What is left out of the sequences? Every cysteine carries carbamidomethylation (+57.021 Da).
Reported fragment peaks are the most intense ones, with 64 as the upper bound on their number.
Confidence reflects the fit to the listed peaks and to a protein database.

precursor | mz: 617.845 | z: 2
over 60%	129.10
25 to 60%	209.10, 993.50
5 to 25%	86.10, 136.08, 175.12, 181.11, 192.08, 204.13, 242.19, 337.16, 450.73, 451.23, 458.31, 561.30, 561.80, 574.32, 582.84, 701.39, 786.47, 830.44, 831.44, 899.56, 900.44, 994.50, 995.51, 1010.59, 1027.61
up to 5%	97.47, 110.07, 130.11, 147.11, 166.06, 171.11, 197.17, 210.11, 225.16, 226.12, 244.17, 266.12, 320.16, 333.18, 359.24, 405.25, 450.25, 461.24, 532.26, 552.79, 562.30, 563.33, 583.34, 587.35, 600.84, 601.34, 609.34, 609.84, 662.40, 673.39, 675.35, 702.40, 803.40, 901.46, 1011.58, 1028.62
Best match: QLFRKINCR
Match probability: 50%
Assignments: imm(L/I) at 86.10, y1 at 175.12, b2-NH3 at 225.16, b2 at 242.19, b7 2+ at 450.73, b5 at 673.39, b6 at 786.47, b7 at 900.44, b7 isotope at 901.46, y7 at 993.50, y7 isotope at 994.50

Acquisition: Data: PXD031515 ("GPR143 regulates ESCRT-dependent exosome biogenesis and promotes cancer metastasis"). Sample source (organism): Homo sapiens. Analysis was carried out on Q Exactive. Expect fragment mass errors of up to 0.5 m/z.